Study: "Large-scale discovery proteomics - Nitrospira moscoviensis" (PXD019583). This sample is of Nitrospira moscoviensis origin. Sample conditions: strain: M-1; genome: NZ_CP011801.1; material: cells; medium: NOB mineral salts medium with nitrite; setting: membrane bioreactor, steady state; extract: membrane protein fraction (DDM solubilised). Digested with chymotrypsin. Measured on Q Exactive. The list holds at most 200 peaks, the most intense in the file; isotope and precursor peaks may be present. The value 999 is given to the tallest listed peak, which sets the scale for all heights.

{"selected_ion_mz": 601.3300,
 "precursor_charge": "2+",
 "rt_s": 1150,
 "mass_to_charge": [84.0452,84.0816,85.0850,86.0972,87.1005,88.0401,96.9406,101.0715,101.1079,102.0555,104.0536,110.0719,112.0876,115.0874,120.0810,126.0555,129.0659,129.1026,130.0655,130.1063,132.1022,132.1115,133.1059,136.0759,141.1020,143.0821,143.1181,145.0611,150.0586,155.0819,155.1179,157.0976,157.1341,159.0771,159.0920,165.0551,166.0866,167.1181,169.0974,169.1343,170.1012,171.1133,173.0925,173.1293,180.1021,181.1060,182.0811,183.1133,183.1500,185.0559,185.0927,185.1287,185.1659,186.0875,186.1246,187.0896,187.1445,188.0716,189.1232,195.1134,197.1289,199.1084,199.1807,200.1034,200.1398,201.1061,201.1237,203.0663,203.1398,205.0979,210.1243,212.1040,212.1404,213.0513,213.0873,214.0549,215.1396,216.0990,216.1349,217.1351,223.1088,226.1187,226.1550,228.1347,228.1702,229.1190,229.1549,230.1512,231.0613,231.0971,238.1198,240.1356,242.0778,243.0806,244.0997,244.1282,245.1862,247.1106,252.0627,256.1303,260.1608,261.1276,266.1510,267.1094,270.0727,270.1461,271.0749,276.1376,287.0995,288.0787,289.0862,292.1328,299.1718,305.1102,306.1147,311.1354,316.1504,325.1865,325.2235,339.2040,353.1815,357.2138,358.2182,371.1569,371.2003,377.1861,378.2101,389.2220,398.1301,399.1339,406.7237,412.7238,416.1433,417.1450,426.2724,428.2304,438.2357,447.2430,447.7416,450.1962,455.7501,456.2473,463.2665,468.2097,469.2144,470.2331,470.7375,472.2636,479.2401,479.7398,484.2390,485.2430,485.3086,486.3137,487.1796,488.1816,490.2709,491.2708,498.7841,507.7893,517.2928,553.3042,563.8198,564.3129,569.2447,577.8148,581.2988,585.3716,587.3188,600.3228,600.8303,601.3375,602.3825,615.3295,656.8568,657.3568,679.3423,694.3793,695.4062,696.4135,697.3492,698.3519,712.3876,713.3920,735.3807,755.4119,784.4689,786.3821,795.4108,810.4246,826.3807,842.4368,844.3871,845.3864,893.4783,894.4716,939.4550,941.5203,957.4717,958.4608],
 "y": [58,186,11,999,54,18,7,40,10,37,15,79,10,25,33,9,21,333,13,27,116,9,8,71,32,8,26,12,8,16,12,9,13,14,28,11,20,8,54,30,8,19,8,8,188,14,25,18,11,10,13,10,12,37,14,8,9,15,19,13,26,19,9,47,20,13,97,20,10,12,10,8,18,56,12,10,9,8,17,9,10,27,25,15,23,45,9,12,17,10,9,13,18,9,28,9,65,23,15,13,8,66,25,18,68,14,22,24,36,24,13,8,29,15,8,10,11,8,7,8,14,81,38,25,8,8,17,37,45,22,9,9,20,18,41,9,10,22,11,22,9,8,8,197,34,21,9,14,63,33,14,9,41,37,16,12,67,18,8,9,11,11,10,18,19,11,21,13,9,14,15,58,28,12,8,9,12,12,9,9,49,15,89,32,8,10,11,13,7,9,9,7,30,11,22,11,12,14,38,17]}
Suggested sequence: IM[Oxidation]KTPPASDLL
How sure: 99%
Modifications: oxidation on M2; Elemental formula: C53H92N12O17S; Calculated mass: 1200.6424 Da; Intensity explained: 42%; Source protein: Large ribosomal subunit protein uL11 (rplK, A0A0K2G9T3); Position in protein: 69-79; Protein's organism: Nitrospira moscoviensis; Order not shown by the fragments: I1-M2, P6-A7
Peak assignments:
  84.08 K-NH3 immonium
  85.09 K-NH3 immonium 13C
  86.10 L/I immonium
  87.10 L/I immonium 13C
  88.04 D immonium
  101.11 K immonium
  104.05 M immonium
  132.10 y1
  133.11 y1 13C
  197.13 b2-CH4SO
  238.12 int PAS-H2O
  245.19 y2
  256.13 int PAS
  261.13 b2
  266.15 int PPA
  316.15 int SDL
  325.22 b3-CH4SO
  353.18 int PPAS
  371.16 int PASD
  377.19 int M[Oxidation]KT
  378.21 b7++
  389.22 b3
  412.72 b8-H2O++
  426.27 b4-CH4SO
  447.24 y4
  468.21 int PPASD
  469.21 int PPASD 13C
  470.23 b9-H2O++
  470.74 b9-H2O++ 13C
  472.26 b4-H2O
  479.24 b9++
  479.74 b9++ 13C
  484.24 int PASDL
  485.24 int PASDL 13C
  490.27 b4
  491.27 b4 13C
  587.32 b5
  615.33 y6
  694.38 y7-H2O
  712.39 y7
  713.39 y7 13C
  755.41 b7
  842.44 b8
  893.48 b9-CH4SO
  939.46 b9-H2O
  957.47 b9